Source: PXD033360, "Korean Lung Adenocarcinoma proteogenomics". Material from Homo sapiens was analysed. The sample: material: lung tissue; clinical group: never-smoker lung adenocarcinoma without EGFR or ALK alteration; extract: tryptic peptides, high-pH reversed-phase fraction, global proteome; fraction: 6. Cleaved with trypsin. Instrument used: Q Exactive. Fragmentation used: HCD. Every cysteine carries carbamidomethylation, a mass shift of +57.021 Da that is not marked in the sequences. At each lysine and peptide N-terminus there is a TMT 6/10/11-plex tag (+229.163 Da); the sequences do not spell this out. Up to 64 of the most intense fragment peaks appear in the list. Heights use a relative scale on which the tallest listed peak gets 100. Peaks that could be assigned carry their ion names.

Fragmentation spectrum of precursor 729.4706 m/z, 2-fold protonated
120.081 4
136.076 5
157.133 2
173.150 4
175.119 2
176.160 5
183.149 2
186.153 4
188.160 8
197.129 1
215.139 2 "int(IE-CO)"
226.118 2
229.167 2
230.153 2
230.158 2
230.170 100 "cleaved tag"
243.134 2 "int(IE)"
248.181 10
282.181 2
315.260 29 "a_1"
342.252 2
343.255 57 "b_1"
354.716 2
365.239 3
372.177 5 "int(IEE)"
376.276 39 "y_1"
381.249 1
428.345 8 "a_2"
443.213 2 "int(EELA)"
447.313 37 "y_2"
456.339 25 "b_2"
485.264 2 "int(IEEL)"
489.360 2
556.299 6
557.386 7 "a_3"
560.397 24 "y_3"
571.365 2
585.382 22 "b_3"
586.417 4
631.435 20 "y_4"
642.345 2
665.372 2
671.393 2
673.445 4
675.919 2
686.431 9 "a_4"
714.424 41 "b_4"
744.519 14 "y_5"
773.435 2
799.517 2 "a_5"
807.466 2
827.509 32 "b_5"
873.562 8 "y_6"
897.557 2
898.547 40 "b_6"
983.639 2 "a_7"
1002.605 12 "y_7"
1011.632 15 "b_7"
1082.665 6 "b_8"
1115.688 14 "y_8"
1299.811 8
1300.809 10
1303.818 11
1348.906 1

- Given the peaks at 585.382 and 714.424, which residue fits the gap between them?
  Observed difference: 129.042. Matching residue: glutamate (E). Residue mass: 129.043.

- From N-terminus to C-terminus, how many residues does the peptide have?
  It has 9 residues.

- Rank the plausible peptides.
  LIEELAIAK (confidence 99%)